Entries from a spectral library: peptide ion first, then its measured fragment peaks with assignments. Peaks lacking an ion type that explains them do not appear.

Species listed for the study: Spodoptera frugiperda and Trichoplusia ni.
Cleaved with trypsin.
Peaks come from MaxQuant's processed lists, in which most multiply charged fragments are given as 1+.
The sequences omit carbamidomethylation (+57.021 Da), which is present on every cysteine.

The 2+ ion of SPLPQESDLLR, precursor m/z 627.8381
157.097, 736 [a(2)]; 175.119, 159 [y(1)]
185.092, 1300 [b(2)]; 198.123, 109 [int. PQ-CO]
226.119, 406 [int. PQ]; 280.165, 143 [b(3)-H2O]
298.176, 467 [b(3)]; 355.162, 119 [int. PQE]
401.287, 426 [y(3)]; 535.796, 319 [y(9)^2]
603.348, 290 [y(5)]; 732.393, 930 [y(6)]
860.445, 432 [y(7)]; 940.479, 514 [y(8)-NH3]
957.500, 10000 [y(8)]; 1070.591, 751 [y(9)]
1254.678, 2593 [precursor]
Certainty: very strong, 99%

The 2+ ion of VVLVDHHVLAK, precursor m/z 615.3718
129.102, 1071 [y(1)-H2O]; 130.087, 294 [y(1)-NH3]
147.113, 1609 [y(1)]; 171.150, 2301 [a(2)]
199.145, 2206 [b(2)]; 201.123, 349 [y(2)-NH3]
218.149, 460 [y(2)]; 312.228, 822 [b(3)]
487.280, 291 [int. HHVL]; 489.222, 383 [int. VDHH]
516.306, 2251 [y(9)^2]; 565.834, 367 [y(10)^2]
567.367, 356 [y(5)]; 704.427, 405 [y(6)]
800.443, 394 [b(7)]; 819.445, 878 [y(7)]
899.514, 1050 [b(8)]; 918.520, 1752 [y(8)]
1031.591, 2837 [y(9)]; 1229.741, 10000 [precursor]
Certainty: very strong, 99%